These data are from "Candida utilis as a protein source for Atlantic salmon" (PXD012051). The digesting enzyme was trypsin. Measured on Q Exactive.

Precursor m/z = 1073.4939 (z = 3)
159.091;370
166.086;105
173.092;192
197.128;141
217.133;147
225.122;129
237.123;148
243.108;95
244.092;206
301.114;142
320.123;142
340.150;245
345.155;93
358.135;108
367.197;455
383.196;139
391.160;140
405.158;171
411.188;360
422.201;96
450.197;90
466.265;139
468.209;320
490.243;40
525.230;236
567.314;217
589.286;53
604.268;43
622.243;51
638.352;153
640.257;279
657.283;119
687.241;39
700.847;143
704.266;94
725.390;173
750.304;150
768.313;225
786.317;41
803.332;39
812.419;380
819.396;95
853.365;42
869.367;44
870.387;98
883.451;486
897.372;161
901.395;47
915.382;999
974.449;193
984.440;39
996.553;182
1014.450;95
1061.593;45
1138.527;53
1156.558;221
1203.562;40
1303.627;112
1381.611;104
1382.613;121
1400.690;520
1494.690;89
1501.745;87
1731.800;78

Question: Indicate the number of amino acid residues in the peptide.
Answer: It has 31 residues.

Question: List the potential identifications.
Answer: [-17.0265]-QLDAGGDQFVVGANM[+15.9949]NDSPFC[+57.0215]LASSATVGYK
ID confidence: fairly confident, 90%
Lower-ranked matches: nothing close

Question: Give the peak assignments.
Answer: {"y3 +GYK": 367.197, "y4 +V": 466.265, "y5 +T": 567.314, "y6 +A": 638.352, "y7 +S": 725.390, "y8 +S": 812.419, "y9 +A": 883.451, "y11 +C[+57.0215]L": 1156.558, "y12 +F": 1303.627, "y13 +P": 1400.690, "y13^2": 700.847, "b2 +[-17.0265]-QL": 225.122, "b3 +D": 340.150, "b4 +A": 411.188, "b5 +G": 468.209, "b6 +G": 525.230, "b7 +D": 640.257, "b8 +Q": 768.313, "b9 +F": 915.382, "b10 +V": 1014.450, "b5-H2O": 450.197, "b7-H2O": 622.243, "b8-H2O": 750.304, "b9-H2O": 897.372, "a2": 197.128, "internal AT": 173.092, "internal GAN": 243.108, "internal DQ": 244.092, "internal GDQ": 301.114, "internal GGDQ": 358.135, "internal DQF": 391.160, "internal PFC[+57.0215]": 405.158}